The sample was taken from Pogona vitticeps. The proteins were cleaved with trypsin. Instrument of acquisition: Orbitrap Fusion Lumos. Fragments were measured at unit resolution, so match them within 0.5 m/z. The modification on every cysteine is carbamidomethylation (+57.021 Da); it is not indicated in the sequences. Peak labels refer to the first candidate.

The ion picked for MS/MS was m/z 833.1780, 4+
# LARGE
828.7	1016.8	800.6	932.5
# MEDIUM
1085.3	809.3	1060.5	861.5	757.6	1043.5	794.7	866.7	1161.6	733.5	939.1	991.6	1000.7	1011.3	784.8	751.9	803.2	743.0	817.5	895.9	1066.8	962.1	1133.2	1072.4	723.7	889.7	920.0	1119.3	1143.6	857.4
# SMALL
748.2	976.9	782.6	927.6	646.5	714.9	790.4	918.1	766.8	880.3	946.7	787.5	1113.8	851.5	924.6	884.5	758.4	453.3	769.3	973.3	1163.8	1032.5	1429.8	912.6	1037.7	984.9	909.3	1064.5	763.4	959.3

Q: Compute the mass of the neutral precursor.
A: Applying (m/z − 1.00728) × 4 yields 3328.683 Da.

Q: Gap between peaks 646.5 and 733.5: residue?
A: The residue mass of serine (S) is 87.0, which matches the gap of 87.0.

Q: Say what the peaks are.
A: {"y6": 646.5, "y7": 733.5, "y8": 861.5, "y9": 932.5, "y10": 1060.5, "y11": 1161.6, "y22 2+": 1133.2, "y29 3+": 1000.7, "b20 2+": 1016.8, "b21 2+": 1085.3, "b22 3+": 757.6, "b25 3+": 866.7, "y11-H2O": 1143.6, "b8-H2O": 851.5, "y10-NH3 or y30 3+": 1043.5, "p-H2O 4+": 828.7}

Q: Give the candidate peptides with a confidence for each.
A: MAQAIPRTPVPSPVRSASGQHTQAQSAQSGQR
Probability: 0.98

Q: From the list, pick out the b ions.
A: b20, b21, b22 and b25.